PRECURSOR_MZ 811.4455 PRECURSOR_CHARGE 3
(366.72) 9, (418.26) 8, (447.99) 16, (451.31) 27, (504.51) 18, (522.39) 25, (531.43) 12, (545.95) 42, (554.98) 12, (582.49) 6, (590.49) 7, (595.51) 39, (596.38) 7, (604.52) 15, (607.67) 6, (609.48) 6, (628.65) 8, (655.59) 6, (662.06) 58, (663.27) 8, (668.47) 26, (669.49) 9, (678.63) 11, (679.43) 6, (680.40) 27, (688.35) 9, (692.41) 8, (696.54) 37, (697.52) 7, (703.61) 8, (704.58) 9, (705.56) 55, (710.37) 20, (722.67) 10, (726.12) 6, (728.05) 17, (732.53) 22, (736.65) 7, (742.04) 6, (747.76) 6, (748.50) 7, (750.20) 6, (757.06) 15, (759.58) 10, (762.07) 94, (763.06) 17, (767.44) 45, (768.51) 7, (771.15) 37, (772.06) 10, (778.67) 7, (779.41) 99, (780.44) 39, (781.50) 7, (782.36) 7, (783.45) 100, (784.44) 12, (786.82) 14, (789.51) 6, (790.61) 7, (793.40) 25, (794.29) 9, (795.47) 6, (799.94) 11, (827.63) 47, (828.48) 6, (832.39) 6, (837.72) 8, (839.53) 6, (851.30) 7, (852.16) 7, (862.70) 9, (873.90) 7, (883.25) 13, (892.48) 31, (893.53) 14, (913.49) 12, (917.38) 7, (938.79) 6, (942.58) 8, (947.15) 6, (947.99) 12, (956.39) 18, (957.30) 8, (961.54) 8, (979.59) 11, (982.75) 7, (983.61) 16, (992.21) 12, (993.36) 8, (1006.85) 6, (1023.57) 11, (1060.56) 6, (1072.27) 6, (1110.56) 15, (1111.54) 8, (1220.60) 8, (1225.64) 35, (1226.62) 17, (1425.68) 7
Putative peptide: [TMTpro]-ILHPELTVDSMIPAYATTR
Est. probability: 99%
Molecular formula: C103[13C]7H179N25[15N]2O32S
Explained intensity: 45%
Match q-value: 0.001
From protein: Ganglioside-induced differentiation-associated protein 1 (GDAP1, Q8TB36)
Residues: 141-159
Protein's organism: Homo sapiens
Measured neutral mass: 2431.315 Da
Specificity: one end was not made by the enzyme
Stretches of unproven order: P4-L6, P13-R19
Peaks accounted for: [(418.26, "b1"), (447.99, "b5(2+) or y4"), (504.51, "b6(2+)"), (531.43, "b2"), (554.98, "b7(2+)"), (604.52, "b8(2+) or y11-H2O(2+)"), (662.06, "b9(2+)"), (668.47, "b3"), (669.49, "b3+i"), (696.54, "b10-H2O(2+)"), (705.56, "b10(2+)"), (762.07, "b11-H2O(2+)"), (771.15, "b11(2+)"), (779.41, "y7"), (780.44, "y7+i"), (827.63, "b12(2+)"), (883.25, "y16(2+)"), (892.48, "y8"), (893.53, "y8+i"), (979.59, "a6"), (1023.57, "y9"), (1110.56, "y10"), (1111.54, "y10+i"), (1225.64, "y11"), (1226.62, "y11+i"), (1425.68, "y13")]

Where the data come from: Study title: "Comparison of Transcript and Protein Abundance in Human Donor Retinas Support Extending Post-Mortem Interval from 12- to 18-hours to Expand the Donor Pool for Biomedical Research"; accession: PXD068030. Species of origin: Homo sapiens. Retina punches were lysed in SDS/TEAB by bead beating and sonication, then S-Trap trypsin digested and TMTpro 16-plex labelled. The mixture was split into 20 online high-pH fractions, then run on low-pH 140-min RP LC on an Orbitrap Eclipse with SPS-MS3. Proteins were digested with trypsin. Instrument and fragmentation method: Orbitrap Eclipse, CID. Fragment masses are of low resolution, good to about 0.5 m/z.